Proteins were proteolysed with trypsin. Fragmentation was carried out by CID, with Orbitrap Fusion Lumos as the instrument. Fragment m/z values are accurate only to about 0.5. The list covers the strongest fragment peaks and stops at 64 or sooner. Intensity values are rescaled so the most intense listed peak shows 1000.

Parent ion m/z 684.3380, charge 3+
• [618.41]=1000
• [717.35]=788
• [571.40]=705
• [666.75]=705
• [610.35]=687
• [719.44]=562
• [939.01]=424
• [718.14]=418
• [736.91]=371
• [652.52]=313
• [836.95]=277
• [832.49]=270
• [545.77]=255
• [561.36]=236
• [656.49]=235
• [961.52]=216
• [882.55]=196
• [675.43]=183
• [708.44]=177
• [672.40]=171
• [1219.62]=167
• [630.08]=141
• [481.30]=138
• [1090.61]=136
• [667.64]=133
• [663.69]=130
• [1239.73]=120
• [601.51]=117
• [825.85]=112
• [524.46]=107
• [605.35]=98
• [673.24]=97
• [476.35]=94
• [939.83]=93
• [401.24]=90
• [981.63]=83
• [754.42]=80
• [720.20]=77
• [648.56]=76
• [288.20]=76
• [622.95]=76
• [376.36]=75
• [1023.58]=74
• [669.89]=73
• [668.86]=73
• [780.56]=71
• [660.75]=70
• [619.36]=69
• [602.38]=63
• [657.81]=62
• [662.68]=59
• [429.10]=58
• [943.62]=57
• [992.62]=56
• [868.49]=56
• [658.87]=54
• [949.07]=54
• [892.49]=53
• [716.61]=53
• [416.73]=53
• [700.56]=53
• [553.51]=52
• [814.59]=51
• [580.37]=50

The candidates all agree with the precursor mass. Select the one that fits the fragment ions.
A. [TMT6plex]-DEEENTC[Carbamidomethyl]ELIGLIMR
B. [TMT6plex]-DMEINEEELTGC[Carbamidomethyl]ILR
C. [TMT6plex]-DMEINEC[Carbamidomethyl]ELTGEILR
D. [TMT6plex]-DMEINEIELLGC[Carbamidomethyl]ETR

The answer is B. Ion types: b and y; matched: 1 for A, 17 for B, 12 for C and 10 for D.

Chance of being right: 99%
Annotation: 288.20 [y2]; 401.24 [y3]; 476.35 [b2]; 481.30 [y8++]; 545.77 [b7++ or y9++]; 561.36 [y4]; 601.51 [b8-H2O++ or y10-H2O++]; 605.35 [b3]; 610.35 [y10++ or b8++]; 618.41 [y5]; 619.36 [y5 iso1]; 657.81 [b9-H2O++]; 666.75 [b9++]; 708.44 [b10-H2O++]; 717.35 [b10++]; 719.44 [y6]; 736.91 [b11-H2O++]; 825.85 [b12++]; 832.49 [b5 or y7]; 882.55 [b13++]; 939.01 [b14++]; 961.52 [b6 or y8]; 1090.61 [y9 or b7]; 1219.62 [y10 or b8]